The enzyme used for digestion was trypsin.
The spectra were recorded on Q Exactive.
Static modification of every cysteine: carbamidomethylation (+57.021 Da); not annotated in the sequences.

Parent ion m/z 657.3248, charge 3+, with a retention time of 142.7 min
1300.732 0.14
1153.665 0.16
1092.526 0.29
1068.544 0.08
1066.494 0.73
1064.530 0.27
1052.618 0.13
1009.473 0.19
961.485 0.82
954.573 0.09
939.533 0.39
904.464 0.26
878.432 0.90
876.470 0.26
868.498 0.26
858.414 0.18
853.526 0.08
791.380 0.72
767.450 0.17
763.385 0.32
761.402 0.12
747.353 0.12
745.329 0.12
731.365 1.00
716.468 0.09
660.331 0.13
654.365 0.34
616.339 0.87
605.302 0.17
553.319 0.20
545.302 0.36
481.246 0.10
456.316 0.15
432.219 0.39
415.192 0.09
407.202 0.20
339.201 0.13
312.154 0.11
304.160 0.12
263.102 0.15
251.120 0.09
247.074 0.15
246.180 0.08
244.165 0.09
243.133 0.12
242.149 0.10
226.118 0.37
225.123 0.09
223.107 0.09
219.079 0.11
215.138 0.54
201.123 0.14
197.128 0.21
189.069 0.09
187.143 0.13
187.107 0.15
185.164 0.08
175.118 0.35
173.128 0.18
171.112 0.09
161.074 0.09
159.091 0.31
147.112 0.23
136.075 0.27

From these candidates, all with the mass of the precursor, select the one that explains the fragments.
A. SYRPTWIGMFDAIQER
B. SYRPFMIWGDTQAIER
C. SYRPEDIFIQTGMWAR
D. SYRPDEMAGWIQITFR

Candidate A. A count of matched b and y ions gives 16 for A, 5 for B, 2 for C and 2 for D.

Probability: 0.99
Peak identities: imm. Y 136.075; imm. W 159.091; internal GM-CO 161.074; internal IG 171.112; y1 175.118; internal GM 189.069; a2 223.107; internal IQ 242.149; internal FD 263.102; y2 304.160; b3 407.202; y3-NH3 415.192; y3 432.219; b8 2+ 481.246; y4 545.302; b5 605.302; y5 616.339; y6 731.365; a6 763.385; b6 791.380; a7 876.470; y7 878.432; b7 904.464; b8 961.485; y8 1009.473; a9 1064.530; y9 1066.494; b9 1092.526